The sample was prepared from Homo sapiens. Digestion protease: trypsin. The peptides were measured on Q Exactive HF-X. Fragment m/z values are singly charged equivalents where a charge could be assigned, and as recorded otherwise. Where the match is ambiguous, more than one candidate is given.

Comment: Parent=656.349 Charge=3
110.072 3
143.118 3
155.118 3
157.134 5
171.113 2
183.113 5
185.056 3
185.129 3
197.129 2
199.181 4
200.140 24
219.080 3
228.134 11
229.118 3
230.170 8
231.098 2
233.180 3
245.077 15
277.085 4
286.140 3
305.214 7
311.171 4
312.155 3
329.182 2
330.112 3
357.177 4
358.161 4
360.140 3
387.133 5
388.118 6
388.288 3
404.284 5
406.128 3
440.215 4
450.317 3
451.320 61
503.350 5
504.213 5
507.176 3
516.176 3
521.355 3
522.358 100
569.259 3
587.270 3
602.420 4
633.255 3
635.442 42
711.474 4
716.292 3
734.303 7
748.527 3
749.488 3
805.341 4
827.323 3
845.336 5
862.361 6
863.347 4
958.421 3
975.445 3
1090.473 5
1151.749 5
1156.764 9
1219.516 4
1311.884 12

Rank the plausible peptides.
#1 NLTEEM(ox)AGLDEIIAK(tmtpro) (near certain)

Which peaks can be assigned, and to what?
522.358 -> y2; 451.320 -> y1; 635.442 -> y3; 200.140 -> a2; 245.077 -> int(DE); 228.134 -> b2; 305.214 -> cleaved tag; 734.303 -> b6; 862.361 -> b8; 388.118 -> int(EEM(ox)-H2O); 157.134 -> int(IA-CO); 845.336 -> b8-NH3; 1090.473 -> b10; 805.341 -> b7; 277.085 -> int(EM(ox)); 311.171 -> b3-H2O; 357.177 -> int(AGLD); 440.215 -> b4-H2O; 1219.516 -> b11; 358.161 -> int(LDE); 286.140 -> int(GLD); 507.176 -> int(TEEM(ox)); 587.270 -> b5; 229.118 -> int(LD); 748.527 -> y4; 360.140 -> int(TEE); 185.129 -> int(IA); 219.080 -> int(M(ox)A); 569.259 -> b5-H2O; 406.128 -> int(EEM(ox)); 143.118 -> int(GL-CO); 975.445 -> b9; 958.421 -> b9-NH3; 312.155 -> b3-NH3; 716.292 -> b6-H2O; 329.182 -> b3; 171.113 -> int(GL); 231.098 -> int(TE)

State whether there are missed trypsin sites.
No, none.

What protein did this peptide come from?
Myosin-6 (MYH6, P13533), residues 979 to 993; number of other genes with the same peptide: 1.

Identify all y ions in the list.
y1, y2, y3 and y4.

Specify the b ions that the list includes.
b2, b3, b5, b6, b7, b8, b9, b10 and b11.